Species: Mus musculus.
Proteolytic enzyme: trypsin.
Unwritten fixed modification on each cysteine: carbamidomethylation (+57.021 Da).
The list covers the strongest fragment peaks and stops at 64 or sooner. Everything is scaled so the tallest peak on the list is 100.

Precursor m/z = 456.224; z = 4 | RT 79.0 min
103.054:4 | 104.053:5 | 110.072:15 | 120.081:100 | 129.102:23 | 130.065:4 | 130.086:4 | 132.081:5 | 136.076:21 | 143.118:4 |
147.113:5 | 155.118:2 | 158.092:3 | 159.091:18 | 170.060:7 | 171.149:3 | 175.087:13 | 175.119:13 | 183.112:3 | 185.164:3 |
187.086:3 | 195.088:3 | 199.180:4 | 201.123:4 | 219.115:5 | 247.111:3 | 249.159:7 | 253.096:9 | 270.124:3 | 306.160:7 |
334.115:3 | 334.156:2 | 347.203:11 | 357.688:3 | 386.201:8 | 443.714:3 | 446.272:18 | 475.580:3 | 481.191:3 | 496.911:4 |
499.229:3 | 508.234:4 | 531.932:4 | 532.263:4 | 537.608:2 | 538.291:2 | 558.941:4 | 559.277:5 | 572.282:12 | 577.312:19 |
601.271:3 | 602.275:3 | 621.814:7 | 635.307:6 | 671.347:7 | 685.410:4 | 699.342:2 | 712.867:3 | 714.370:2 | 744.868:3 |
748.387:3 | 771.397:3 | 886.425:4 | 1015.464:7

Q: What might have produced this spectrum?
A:
1) FWM(ox)VVKEDGHMVTAR, very strong, 99%

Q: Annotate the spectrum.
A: 175.12 [y1] | 347.20 [y3] | 446.27 [y4] | 577.31 [y5] | 714.37 [y6] | 357.69 [y6^2] | 771.40 [y7] | 386.20 [y7^2] | 886.43 [y8] | 443.71 [y8^2] | 1015.46 [y9] | 508.23 [y9^2] | 572.28 [y10^2] | 621.81 [y11^2] | 671.35 [y12^2] | 744.87 [y13^2] | 496.91 [y13^3] | 558.94 [y14^3] | 334.16 [b2] | 481.19 [b3] | 158.09 [y1-17] | 499.23 [y9-18^2] | 712.87 [y13-64^2] | 306.16 [a2] | 183.11 [VT-18 internal] | 195.09 [GH internal] | 201.12 [VT internal] | 219.12 [M(ox)V-28 internal] | 247.11 [M(ox)V internal] | 104.05 [Imm-M] | 110.07 [Imm-H] | 120.08 [Imm-F] | 159.09 [Imm-W] | 559.28 [y14^3 M+1]

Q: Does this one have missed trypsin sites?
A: 1; cleavage was missed after K6.

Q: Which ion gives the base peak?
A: m/z 120.081 is due to Imm-F, that is, the immonium ion of phenylalanine.

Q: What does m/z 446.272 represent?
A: Ion y4 is the peak at m/z 446.272: the last 4 residues (VTAR), charge 1+.

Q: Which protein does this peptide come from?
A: Mitochondrial amidoxime reducing component 2 (Mtarc2, Q922Q1), residues 92 to 106.